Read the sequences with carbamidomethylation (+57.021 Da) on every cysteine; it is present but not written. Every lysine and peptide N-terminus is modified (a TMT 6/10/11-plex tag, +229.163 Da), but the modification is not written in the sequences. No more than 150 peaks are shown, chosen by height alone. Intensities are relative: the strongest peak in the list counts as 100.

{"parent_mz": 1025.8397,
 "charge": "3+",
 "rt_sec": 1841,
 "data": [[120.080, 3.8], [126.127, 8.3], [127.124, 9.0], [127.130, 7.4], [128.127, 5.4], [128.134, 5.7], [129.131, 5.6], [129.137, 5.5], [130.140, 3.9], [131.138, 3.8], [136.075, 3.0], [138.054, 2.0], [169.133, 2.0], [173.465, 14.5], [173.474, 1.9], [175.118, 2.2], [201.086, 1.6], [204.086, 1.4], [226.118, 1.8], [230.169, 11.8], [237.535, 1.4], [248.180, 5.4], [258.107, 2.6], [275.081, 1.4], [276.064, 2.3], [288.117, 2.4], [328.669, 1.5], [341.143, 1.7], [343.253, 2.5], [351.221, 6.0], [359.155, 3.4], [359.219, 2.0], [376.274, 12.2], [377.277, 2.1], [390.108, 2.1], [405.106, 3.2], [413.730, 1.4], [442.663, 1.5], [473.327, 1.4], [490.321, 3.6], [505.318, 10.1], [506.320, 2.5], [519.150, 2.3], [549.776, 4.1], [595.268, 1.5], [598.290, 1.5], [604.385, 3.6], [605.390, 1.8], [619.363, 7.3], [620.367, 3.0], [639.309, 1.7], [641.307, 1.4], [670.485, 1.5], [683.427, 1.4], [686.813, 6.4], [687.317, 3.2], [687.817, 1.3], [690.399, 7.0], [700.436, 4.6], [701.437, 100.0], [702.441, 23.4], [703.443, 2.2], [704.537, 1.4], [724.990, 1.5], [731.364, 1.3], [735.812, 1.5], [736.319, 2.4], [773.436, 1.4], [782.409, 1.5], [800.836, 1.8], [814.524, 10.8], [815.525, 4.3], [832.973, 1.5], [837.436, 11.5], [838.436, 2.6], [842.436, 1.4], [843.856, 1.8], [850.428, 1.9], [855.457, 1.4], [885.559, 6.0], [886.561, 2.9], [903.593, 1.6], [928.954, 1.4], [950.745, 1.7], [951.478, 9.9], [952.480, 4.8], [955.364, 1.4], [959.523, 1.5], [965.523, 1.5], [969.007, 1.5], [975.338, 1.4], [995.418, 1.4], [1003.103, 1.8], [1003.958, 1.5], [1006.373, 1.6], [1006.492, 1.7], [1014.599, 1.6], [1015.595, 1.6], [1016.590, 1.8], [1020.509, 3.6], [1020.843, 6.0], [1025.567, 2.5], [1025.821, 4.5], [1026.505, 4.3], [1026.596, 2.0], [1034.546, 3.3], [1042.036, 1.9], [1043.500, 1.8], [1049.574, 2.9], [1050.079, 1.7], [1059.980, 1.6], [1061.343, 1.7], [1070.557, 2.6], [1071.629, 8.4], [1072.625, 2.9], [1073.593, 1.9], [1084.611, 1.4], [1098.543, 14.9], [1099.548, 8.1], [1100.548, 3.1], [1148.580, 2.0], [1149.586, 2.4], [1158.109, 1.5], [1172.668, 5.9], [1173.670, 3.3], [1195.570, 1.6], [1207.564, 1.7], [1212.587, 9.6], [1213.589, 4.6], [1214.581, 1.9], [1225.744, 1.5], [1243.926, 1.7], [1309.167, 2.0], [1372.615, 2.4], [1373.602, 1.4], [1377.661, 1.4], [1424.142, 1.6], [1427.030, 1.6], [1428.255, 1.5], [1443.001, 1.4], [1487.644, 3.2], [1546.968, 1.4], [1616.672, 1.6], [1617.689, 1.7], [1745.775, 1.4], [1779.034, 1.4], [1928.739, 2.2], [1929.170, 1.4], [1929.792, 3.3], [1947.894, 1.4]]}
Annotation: 120.08 -> imm. F, 126.13 -> reporter ion, 127.12 -> reporter ion, 127.13 -> reporter ion, 128.13 -> reporter ion, 128.13 -> reporter ion, 129.13 -> reporter ion, 129.14 -> reporter ion, 130.14 -> reporter ion, 131.14 -> reporter ion, 201.09 -> internal EA, 230.17 -> tag ion, 258.11 -> internal GEA, 275.08 -> internal NC, 276.06 -> internal CD, 288.12 -> internal TGE, 343.25 -> b1, 351.22 -> y4++, 359.16 -> internal TGEA, 376.27 -> y1, 377.28 -> y1 iso1, 390.11 -> internal NCD, 405.11 -> internal CDE, 490.32 -> b2, 505.32 -> y2, 506.32 -> y2 iso1, 519.15 -> internal NCDE, 604.39 -> y3, 605.39 -> y3 iso1, 619.36 -> b3, 620.37 -> b3 iso1, 683.43 -> y4-H2O, 690.40 -> b4, 701.44 -> y4, 702.44 -> y4 iso1, 703.44 -> y4 iso2, 773.44 -> b5-CH4SO, 814.52 -> y5, 815.53 -> y5 iso1, 837.44 -> b5, 838.44 -> b5 iso1, 885.56 -> y6, 886.56 -> y6 iso1, 951.48 -> b6, 952.48 -> b6 iso1, 1014.60 -> y7, 1015.60 -> y7 iso1, 1016.59 -> y7 iso2, 1034.55 -> b7-CH4SO, 1070.56 -> a7, 1071.63 -> y8, 1072.63 -> y8 iso1, 1098.54 -> b7, 1099.55 -> b7 iso1, 1100.55 -> b7 iso2, 1172.67 -> y9, 1173.67 -> y9 iso1, 1195.57 -> b8-NH3, 1212.59 -> b8, 1213.59 -> b8 iso1, 1372.62 -> b9, 1487.64 -> b10, 1616.67 -> b11, 1617.69 -> b11 iso1
Match: LFEAM[Oxidation]NFNCDESSLTGEAIPVEK 99%
Molecular formula: C128[13C]8H213N29[15N]2O45S2; Calculated mass: 3074.4982 Da; Share of listed intensity explained: 69%; Bond coverage: 20 of 22; Protein match: P-type Na(+) transporter (CTHT_0030720, G0S451); Protein positions: 158-180; Stretches of unproven order: S12-L14

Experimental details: Taxon: Thermochaetoides thermophila. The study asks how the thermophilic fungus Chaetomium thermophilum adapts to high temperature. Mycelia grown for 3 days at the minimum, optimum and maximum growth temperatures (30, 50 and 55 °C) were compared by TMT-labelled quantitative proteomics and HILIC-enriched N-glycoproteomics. Sample details: strain: CGMCC 3.17990; material: mycelium; medium: CCM medium; time: 3 days growth; temperature: 30, 50 and 55 °C mixed in one TMT set; fraction: 11. Enzymatic digestion was performed using trypsin. Note that the data were acquired on Q Exactive Plus with HCD fragmentation.